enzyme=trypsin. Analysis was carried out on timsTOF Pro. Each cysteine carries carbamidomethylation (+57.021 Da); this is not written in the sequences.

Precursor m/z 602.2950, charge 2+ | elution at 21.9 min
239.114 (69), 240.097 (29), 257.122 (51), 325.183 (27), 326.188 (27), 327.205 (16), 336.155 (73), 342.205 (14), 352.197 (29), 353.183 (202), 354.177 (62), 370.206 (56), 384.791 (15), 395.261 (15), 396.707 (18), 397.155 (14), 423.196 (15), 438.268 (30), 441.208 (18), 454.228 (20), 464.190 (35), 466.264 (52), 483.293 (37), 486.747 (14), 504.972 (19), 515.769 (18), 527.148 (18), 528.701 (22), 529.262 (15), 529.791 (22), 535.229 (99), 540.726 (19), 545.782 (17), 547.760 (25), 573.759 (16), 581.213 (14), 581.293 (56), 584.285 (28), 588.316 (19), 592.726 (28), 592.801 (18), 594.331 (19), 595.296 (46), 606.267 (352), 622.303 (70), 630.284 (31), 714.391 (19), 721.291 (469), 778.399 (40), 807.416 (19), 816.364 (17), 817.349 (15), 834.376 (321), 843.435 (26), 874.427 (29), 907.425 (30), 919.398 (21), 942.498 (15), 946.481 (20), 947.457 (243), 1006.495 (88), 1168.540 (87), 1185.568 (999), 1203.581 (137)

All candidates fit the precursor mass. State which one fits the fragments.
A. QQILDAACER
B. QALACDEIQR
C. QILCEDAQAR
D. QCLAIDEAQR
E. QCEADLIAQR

A
The b and y ion matches total 9 for A, 0 for B, 0 for C, 0 for D and 0 for E.

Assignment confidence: confident, 99%
Assigned peaks: 239.114 b2-H2O; 240.097 b2-NH3; 257.122 b2; 352.197 b3-H2O; 353.183 b3-NH3; 370.206 b3; 464.190 y3; 466.264 b4-NH3; 483.293 b4; 529.262 y9-H2O²⁺; 535.229 y4; 581.293 b5-NH3; 606.267 y5; 721.291 y6; 816.364 y7-H2O; 817.349 y7-NH3; 834.376 y7; 947.457 y8; 1203.581 p